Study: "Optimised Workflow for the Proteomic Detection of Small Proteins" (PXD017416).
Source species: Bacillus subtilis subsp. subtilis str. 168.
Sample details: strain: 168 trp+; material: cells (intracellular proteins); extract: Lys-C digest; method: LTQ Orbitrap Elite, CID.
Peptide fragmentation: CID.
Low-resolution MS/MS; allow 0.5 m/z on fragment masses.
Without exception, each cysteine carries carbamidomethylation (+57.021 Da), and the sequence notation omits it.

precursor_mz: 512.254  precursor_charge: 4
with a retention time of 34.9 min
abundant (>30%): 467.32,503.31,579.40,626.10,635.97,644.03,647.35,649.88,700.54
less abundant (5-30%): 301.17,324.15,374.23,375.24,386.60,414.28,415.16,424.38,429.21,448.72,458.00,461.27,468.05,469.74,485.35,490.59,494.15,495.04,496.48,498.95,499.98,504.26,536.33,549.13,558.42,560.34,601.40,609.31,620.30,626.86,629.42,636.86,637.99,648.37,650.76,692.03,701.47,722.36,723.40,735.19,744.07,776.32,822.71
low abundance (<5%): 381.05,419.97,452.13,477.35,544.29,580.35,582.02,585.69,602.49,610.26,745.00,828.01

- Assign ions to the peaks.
  374.23 = y3 | 560.34 = y4 | 647.35 = y5 | 776.32 = y6 | 626.10 = y15^3 | 649.88 = y16^3 | 579.40 = b10^2 | 635.97 = b11^2 | 700.54 = b12^2 | 467.32 = b12^3 | 744.07 = b13^2 | 629.42 = y5-18 | 448.72 = b8-18^2 | 648.37 = y5 13C

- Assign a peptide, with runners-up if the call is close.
  VADHTFSRNELESWLNK, 0.98

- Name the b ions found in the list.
  b10, b11, b12 and b13.

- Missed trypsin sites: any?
  1 missed, following R8.

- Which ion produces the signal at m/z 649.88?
  That's y16^3 at m/z 649.88, in other words the last 16 residues (ADHTFSRNELESWLNK), charge 3+.

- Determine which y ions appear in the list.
  y3, y4, y5, y6, y15 and y16.